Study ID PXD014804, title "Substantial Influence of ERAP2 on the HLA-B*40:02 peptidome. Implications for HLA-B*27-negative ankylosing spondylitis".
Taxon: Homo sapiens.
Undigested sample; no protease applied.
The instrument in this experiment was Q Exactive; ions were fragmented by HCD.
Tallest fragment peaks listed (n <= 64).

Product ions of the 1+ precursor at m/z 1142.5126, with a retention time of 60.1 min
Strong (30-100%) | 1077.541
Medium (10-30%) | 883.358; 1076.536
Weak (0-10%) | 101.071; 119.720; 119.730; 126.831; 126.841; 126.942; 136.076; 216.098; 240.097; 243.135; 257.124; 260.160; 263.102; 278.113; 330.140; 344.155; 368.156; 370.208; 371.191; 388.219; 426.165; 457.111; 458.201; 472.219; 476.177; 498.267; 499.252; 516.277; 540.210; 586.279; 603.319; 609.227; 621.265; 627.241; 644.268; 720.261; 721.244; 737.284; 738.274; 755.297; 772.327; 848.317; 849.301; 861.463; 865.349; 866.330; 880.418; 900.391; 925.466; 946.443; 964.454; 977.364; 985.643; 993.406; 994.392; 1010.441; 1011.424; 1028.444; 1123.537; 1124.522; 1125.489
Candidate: FDYNSQQQL
Confidence: 0.99
Modifications: none
Theoretical neutral mass: 1141.5040 Da
Intensity explained: 38%
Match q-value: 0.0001
Precursor neutral mass: 1141.505 Da
Order not shown by the fragments: F1-D2
Marked peaks:
883.358 → b7
866.330 → b7-17
755.297 → b6
370.208 → y3-18
1011.424 → b8
627.241 → b5
994.392 → b8-17
738.274 → b6-17
388.219 → y3
540.210 → b4
136.076 → Y immonium
498.267 → y4-18
737.284 → b6-18
344.155 → internal SQQ
260.160 → y2
865.349 → b7-18
499.252 → y4-17
586.279 → y5-17
609.227 → b5-18
1125.489 → precursor-17
101.071 → Q immonium
330.140 → internal NSQ
426.165 → b3
516.277 → y4
458.201 → internal NSQQ
263.102 → b2
880.418 → y7
993.406 → b8-18